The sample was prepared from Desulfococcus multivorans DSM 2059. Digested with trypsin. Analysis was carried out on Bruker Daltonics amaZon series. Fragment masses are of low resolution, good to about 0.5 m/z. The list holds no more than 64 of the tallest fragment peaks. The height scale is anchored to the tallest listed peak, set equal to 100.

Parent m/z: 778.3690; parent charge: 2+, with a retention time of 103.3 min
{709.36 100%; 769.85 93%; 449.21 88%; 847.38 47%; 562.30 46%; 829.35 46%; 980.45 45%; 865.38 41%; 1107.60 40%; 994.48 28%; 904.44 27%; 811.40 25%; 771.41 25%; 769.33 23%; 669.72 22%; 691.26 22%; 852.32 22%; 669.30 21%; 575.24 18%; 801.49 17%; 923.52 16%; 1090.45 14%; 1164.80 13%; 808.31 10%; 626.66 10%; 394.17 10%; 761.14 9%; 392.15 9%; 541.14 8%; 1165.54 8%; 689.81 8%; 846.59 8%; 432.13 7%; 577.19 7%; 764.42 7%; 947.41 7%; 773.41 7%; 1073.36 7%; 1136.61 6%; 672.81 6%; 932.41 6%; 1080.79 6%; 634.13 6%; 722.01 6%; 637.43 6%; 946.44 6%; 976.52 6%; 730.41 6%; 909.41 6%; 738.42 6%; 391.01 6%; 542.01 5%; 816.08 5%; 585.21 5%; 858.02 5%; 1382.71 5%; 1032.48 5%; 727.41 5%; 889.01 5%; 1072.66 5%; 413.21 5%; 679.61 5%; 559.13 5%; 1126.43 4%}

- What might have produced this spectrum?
  AFSNGVDGVFIGGC[Carbamidomethyl]R (99%)

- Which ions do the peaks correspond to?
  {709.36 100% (y6); 769.85 93% (parent-18^2+); 449.21 88% (y4); 847.38 47% (b9); 562.30 46% (y5); 829.35 46% (b9-18); 980.45 45% (y9); 865.38 41% (y8); 1107.60 40% (b11); 994.48 28% (b10); 904.44 27% (unknown); 811.40 25% (unknown); 771.41 25% (unknown); 769.33 23% (unknown); 669.72 22% (y13^2+); 691.26 22% (b7 or y6-18); 852.32 22% (unknown); 669.30 21% (unknown); 575.24 18% (unknown); 801.49 17% (unknown); 923.52 16% (unknown); 1090.45 14% (b11-17); 1164.80 13% (unknown); 808.31 10% (y7); 626.66 10% (unknown); 394.17 10% (unknown); 761.14 9% (unknown); 392.15 9% (y3); 541.14 8% (unknown); 1165.54 8% (unknown); 689.81 8% (unknown); 846.59 8% (unknown); 432.13 7% (y4-17); 577.19 7% (unknown); 764.42 7% (unknown); 947.41 7% (unknown); 773.41 7% (unknown); 1073.36 7% (unknown); 1136.61 6% (unknown); 672.81 6% (unknown); 932.41 6% (unknown); 1080.79 6% (unknown); 634.13 6% (unknown); 722.01 6% (unknown); 637.43 6% (unknown); 946.44 6% (unknown); 976.52 6% (b10-18); 730.41 6% (b8-18); 909.41 6% (unknown); 738.42 6% (unknown); 391.01 6% (unknown); 542.01 5% (unknown); 816.08 5% (unknown); 585.21 5% (unknown); 858.02 5% (unknown); 1382.71 5% (unknown); 1032.48 5% (unknown); 727.41 5% (unknown); 889.01 5% (unknown); 1072.66 5% (unknown); 413.21 5% (unknown); 679.61 5% (unknown); 559.13 5% (b6-17); 1126.43 4% (unknown)}